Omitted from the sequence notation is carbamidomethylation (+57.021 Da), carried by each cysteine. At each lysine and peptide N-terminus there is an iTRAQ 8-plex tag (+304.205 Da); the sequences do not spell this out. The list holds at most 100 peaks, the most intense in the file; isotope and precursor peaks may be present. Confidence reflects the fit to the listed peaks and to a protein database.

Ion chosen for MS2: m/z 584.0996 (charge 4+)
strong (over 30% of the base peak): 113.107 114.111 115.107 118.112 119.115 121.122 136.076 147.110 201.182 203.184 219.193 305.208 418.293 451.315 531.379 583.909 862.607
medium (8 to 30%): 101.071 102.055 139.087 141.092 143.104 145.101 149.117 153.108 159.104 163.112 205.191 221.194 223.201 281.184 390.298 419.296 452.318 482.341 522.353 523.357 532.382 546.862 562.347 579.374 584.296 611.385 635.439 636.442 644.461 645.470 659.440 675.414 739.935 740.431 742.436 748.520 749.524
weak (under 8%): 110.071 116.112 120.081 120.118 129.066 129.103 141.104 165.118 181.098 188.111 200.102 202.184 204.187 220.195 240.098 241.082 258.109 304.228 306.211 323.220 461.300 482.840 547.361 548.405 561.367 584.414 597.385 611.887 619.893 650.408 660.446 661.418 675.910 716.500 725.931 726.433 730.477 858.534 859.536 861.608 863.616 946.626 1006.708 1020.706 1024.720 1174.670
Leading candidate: ILKEEQELYQK
Probability: 99%
Theoretical neutral mass: 2332.3770 Da
Precursor error: -3.3 ppm
Bonds covered: 10 of 10
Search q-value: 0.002
Measured neutral mass: 2332.369 Da
Residues whose order the peaks leave open: none
Matched peaks: imm Q 101.071, imm E 102.055, tag reporter 113.107, tag reporter 114.111, tag reporter 115.107, tag reporter 116.112, tag reporter 118.112, tag reporter 119.115, tag reporter 120.118, tag reporter 121.122, imm Y 136.076, a1 390.298, b1 418.293, b1 isotope 419.296, y1 451.315, y1 isotope 452.318, b3++ 482.341, b3++ isotope 482.840, b2 531.379, b2 isotope 532.382, b4++ 546.862, b4++ isotope 547.361, y2-H2O 561.367, y2-NH3 562.347, y2 579.374, b5++ 611.385, b5++ isotope 611.887, b6++ 675.414, b6++ isotope 675.910, b7++ 739.935, b7++ isotope 740.431, y3 742.436
Likely also present: LLQAQLQAQK, charge 3, m/z 583.70; its peaks: y3 650.408, b3 659.440, b4 730.477, b5 858.534

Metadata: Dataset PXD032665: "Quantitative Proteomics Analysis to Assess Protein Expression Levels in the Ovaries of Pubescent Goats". Sample from Capra hircus. Sample conditions: strain: Anhui white goat; material: ovary; itraq mix: prepubertal and pubertal ovaries. Cleavage enzyme: trypsin. Data acquired on Q Exactive HF.